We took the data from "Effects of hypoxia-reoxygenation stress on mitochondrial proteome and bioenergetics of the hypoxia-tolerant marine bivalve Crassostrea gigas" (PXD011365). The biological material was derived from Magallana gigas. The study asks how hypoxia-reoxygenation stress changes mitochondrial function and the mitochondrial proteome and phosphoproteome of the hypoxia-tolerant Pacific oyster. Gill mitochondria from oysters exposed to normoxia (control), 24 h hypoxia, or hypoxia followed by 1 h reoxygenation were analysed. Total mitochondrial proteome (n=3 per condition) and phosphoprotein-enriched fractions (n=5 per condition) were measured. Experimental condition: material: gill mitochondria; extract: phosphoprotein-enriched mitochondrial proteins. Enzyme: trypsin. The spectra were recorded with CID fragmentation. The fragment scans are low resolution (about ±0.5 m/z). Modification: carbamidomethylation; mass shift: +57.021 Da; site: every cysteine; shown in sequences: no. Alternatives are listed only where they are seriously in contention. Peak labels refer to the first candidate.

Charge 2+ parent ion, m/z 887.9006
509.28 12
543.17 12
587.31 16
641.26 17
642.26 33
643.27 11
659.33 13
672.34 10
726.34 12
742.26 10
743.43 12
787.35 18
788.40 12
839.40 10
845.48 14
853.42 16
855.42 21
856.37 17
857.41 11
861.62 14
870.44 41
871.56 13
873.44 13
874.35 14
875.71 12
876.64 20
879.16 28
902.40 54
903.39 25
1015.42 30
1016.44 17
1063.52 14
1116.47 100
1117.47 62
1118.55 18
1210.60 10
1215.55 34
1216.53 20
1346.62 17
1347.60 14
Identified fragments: y4 = 509.28; y5 +Y = 672.34; y6 +D = 787.35; y7 +D = 902.40; y8 +I = 1015.42; y9 +T = 1116.47; y10 +V = 1215.55; y11 +M = 1346.62; b7 = 659.33; b9 +TI = 873.44; b6-NH3 = 543.17; b7-H2O = 641.26; b7-NH3 = 642.26; b8-H2O = 742.26; b9-H2O = 855.42; p-H2O²⁺ = 879.16; b7-NH3 iso1 = 643.27; y7 iso1 = 903.39; y8 iso1 = 1016.44; y9 iso1 = 1117.47; y10 iso1 = 1216.53; y11 iso1 = 1347.60
Best candidate: GNGAEMVTIDDYFTNK
ID confidence: 99%
Precursor mass error: -0.7 ppm
Intensity explained: 67%
Bond coverage: 8 of 15
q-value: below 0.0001
Protein: Fibropellin-1 (A0A8W8JHD7)
Position in protein: 67-82
Precursor neutral mass: 1773.787 Da